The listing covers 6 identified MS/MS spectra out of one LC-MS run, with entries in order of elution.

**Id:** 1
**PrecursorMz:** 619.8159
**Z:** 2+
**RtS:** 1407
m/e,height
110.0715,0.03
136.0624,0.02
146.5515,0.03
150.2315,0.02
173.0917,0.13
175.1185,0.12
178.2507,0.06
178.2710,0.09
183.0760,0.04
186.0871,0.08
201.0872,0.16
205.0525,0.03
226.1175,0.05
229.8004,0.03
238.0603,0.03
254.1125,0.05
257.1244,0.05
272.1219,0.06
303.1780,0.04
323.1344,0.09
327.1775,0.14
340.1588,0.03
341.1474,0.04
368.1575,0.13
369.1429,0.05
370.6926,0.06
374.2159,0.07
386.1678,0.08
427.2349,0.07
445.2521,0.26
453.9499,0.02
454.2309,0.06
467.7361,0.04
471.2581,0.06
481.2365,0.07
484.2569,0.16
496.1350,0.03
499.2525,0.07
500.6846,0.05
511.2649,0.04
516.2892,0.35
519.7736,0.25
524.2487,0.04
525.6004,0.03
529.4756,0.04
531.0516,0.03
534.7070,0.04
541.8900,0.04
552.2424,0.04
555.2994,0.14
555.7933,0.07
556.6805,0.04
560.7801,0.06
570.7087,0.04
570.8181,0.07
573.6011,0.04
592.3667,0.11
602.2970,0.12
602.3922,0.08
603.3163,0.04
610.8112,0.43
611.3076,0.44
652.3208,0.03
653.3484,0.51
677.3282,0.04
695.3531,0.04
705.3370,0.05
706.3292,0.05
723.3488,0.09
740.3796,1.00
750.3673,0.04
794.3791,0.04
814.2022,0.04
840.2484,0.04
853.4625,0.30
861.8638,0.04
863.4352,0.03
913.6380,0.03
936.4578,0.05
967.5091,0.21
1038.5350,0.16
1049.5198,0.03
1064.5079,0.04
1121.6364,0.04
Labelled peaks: 175.12: y1 +R | 303.18: y2 +Q | 374.22: y3 +A | 445.25: y4 +A | 516.29: y5 +A | 653.35: y6 +H | 327.18: y6(2+) | 740.38: y7 +S | 370.69: y7(2+) | 853.46: y8 +L | 427.23: y8(2+) | 967.51: y9 +N | 484.26: y9(2+) | 1038.54: y10 +A | 519.77: y10(2+) | 555.30: y11(2+) +A | 201.09: b2 +EA | 272.12: b3 +A | 386.17: b4 +N | 499.25: b5 +L | 723.35: b7 +SH | 794.38: b8 +A | 936.46: b10 +AA | 1064.51: b11 +Q | 511.26: y10-NH3(2+) | 183.08: b2-H2O | 254.11: b3-H2O | 368.16: b4-H2O | 369.14: b4-NH3 | 481.24: b5-H2O | 705.34: b7-H2O | 524.25: b11-NH3(2+) | 173.09: a2 | 471.26: a5 | 610.81: p-H2O(2+) | 611.31: p-NH3(2+) | 186.09: int(AN) | 257.12: int(AAN) | 110.07: imm. H
ID: EAANLSHAAAQR
Confidence: 99%

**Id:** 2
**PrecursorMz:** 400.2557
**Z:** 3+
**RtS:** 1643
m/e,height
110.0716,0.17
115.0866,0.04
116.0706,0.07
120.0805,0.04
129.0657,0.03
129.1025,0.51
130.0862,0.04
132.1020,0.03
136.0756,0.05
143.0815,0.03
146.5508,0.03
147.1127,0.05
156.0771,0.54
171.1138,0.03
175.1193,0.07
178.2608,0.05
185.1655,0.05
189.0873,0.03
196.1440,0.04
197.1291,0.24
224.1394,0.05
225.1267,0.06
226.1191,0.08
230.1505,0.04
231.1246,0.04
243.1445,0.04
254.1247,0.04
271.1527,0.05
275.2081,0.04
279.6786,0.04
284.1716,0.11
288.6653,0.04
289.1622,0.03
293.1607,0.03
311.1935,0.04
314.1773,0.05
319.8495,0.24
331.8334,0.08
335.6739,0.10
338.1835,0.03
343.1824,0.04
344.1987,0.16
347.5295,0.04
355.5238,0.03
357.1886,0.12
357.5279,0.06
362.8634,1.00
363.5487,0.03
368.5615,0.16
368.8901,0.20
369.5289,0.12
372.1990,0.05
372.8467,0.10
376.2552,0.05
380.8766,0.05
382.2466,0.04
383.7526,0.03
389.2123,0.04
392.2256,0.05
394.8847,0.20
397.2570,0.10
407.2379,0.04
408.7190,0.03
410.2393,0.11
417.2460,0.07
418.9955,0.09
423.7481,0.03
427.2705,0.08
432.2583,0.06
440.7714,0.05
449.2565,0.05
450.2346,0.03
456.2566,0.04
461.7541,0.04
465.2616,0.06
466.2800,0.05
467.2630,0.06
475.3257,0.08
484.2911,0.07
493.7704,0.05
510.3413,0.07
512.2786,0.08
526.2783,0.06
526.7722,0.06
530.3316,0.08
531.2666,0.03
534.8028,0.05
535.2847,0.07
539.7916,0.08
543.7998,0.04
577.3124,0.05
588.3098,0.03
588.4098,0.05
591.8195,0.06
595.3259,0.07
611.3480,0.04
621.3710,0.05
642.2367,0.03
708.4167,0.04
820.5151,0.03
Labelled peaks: 147.11: y1 +K | 275.21: y2 +K | 376.26: y3 +T | 475.33: y4 +V | 588.41: y5 +I | 427.27: b4 | 611.35: b6 +PS | 129.10: y1-H2O | 130.09: y1-NH3 | 410.24: b4-NH3
ID: KLANPSIVTKK
Confidence: 90%

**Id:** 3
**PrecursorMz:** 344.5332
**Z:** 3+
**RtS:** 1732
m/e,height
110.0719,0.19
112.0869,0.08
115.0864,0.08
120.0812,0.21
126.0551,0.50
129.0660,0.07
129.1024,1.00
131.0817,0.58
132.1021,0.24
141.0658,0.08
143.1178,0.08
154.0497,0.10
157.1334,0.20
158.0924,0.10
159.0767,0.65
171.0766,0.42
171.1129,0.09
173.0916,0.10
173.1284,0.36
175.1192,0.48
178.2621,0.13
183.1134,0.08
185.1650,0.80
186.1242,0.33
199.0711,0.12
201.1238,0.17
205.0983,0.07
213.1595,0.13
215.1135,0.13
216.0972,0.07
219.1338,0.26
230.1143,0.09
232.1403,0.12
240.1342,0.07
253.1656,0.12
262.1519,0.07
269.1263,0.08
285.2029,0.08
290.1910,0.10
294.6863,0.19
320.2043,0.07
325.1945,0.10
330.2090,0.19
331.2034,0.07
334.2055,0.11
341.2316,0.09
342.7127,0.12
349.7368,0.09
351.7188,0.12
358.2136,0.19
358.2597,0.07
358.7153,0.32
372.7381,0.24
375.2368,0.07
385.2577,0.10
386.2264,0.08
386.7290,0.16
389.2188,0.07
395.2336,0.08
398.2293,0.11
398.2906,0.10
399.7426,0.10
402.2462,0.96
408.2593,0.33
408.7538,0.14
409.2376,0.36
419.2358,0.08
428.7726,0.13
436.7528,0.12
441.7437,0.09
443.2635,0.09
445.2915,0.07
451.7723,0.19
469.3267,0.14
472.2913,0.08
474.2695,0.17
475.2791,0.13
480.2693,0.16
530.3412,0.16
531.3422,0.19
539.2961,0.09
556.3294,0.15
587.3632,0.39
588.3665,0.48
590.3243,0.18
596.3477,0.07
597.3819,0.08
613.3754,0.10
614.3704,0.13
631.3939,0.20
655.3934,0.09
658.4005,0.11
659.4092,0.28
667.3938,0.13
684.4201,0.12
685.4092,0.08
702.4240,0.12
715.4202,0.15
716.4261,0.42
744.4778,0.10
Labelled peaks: 132.10: y1 +L | 219.13: y2 +S | 475.28: y4 +KQ | 631.39: y5 +R | 744.48: y6 +L | 372.74: y6(2+) | 408.26: y7(2+) +A | 451.77: y8(2+) +S | 685.41: b6 | 201.12: y2-H2O | 613.38: y5-H2O | 614.37: y5-NH3 | 399.74: y7-NH3(2+) | 443.26: y8-NH3(2+) | 199.07: b2-H2O | 539.30: b5-H2O | 667.39: b6-H2O | 398.23: b7-H2O(2+) | 441.74: b8-H2O(2+) | 112.09: imm. R-NH3
ID: ESALRKQSL
Confidence: 99%

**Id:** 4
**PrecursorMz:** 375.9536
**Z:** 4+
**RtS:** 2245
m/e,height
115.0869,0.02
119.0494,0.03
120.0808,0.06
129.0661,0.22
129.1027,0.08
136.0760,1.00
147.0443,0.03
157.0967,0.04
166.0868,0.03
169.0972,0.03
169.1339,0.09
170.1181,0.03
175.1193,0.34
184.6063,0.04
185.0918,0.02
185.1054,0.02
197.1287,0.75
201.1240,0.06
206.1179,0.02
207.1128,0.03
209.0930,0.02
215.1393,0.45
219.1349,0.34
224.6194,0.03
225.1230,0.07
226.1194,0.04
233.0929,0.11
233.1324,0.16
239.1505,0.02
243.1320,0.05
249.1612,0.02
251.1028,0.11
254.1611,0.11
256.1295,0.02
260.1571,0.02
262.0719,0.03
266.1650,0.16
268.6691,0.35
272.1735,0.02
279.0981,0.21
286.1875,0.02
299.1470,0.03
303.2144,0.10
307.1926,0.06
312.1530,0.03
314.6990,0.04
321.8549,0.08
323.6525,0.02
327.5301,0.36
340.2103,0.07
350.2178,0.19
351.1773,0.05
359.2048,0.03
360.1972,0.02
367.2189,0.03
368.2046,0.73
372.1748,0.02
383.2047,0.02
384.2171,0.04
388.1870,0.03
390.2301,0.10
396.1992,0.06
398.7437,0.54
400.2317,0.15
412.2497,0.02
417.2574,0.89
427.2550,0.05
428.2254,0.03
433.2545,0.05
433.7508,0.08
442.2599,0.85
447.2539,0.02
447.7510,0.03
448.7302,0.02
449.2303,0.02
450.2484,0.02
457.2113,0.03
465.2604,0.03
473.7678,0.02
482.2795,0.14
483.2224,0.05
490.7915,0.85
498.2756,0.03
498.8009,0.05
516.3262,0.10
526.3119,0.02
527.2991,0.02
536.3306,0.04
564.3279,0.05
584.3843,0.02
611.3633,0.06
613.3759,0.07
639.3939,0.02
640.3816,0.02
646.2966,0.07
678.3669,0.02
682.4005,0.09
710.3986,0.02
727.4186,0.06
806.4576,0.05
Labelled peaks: 175.12: y1 +R | 303.21: y2 +K | 417.26: y3 +N | 516.33: y4 +V | 613.38: y5 +P | 307.19: y5(2+) | 727.42: y6 +N | 490.79: y8(2+) +PR | 327.53: y8(3+) | 243.13: b2 +EI | 286.19: y2-NH3 | 400.23: y3-NH3 | 710.40: y6-NH3 | 433.75: y7-NH3(2+) | 482.28: y8-NH3(2+) | 225.12: b2-H2O | 388.19: b3-H2O | 215.14: a2 | 169.13: int(PV-CO) | 197.13: int(PV) | 251.10: int(YD-CO) | 254.16: int(PR) | 279.10: int(YD) | 368.20: int(PRN) | 465.26: int(PRNP) | 564.33: int(PRNPV) | 678.37: int(PRNPVN) | 136.08: imm. Y
ID: EIYDPRNPVNKR
Confidence: 99%

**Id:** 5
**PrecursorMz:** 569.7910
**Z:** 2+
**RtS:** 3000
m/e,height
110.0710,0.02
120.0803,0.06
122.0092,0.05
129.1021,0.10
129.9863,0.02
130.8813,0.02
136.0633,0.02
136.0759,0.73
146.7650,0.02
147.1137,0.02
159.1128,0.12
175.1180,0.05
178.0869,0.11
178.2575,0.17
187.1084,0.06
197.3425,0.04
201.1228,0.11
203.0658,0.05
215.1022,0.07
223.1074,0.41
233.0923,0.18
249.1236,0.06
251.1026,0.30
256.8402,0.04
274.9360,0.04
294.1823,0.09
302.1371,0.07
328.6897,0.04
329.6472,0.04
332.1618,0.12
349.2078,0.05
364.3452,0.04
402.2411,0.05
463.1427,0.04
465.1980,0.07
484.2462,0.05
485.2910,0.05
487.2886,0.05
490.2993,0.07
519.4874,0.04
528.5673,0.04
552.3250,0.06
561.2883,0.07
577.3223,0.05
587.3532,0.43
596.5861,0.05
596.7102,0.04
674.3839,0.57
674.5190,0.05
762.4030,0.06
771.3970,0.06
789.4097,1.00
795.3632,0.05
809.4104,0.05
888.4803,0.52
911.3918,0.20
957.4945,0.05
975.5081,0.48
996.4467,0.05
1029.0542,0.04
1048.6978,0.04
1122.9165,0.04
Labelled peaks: 175.12: y1 +R | 490.30: y4 +TLT | 587.35: y5 +P | 294.18: y5(2+) | 674.38: y6 +S | 789.41: y7 +D | 888.48: y8 +V | 975.51: y9 +S | 251.10: b2 +YS | 465.20: b4 +VD | 328.69: y6-H2O(2+) | 771.40: y7-H2O | 957.49: y9-H2O | 233.09: b2-H2O | 332.16: b3-H2O | 223.11: a2 | 159.11: int(SV-CO) | 187.11: int(SV) | 203.07: int(DS) | 215.10: int(VD) | 302.14: int(SVD) | 136.08: imm. Y
ID: YSVDSPTLTR
Confidence: 99%

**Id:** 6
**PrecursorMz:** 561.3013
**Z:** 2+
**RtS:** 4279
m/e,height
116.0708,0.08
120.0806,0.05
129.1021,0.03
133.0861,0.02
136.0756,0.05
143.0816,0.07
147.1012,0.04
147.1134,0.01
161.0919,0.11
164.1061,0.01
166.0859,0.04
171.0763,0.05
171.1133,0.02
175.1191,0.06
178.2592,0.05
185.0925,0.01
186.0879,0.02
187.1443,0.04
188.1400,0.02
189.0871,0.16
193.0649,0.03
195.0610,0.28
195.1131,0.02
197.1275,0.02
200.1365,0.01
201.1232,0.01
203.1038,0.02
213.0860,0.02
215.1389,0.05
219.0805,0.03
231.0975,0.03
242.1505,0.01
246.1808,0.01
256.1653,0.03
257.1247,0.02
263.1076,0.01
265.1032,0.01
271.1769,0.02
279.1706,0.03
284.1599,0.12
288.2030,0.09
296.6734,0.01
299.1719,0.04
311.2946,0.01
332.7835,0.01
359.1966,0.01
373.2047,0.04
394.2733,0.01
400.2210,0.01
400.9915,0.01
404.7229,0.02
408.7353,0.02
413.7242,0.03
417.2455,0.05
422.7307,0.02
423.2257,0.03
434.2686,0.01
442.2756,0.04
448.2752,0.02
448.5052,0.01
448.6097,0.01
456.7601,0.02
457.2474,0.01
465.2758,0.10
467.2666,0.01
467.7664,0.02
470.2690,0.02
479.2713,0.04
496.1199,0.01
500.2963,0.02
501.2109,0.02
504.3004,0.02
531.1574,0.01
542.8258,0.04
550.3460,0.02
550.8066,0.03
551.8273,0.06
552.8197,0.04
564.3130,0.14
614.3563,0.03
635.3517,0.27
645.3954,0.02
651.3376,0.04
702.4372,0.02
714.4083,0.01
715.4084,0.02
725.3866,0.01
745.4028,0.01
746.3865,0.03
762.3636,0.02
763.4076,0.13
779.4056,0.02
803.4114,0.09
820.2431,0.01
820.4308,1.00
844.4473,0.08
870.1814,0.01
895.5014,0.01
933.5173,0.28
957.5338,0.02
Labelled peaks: 175.12: y1 +R | 288.20: y2 +L | 417.25: y3 +E | 564.31: y4 +F | 635.35: y5 +A | 763.41: y6 +Q | 820.43: y7 +G | 933.52: y8 +I | 467.27: y8(2+) | 189.09: b2 +ST | 359.20: b4 +IG | 271.18: y2-NH3 | 400.22: y3-NH3 | 745.40: y6-H2O | 746.39: y6-NH3 | 373.20: y6-H2O(2+) | 803.41: y7-NH3 | 171.08: b2-H2O | 284.16: b3-H2O | 161.09: a2 | 171.11: int(IG) | 186.09: int(GQ) | 187.14: int(TI-CO) | 197.13: int(TI-H2O) | 215.14: int(TI) | 257.12: int(GQA) | 299.17: int(IGQ) | 120.08: imm. F
ID: STIGQAFELR
Confidence: 99%

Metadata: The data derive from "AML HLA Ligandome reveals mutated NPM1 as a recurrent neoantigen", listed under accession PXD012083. Organism of origin: Homo sapiens. Conditions of this sample: clinical group: acute myeloid leukemia; extract: HLA-bound peptides (immunoprecipitation). Protease digestion: not performed. Fragmentation mode: HCD.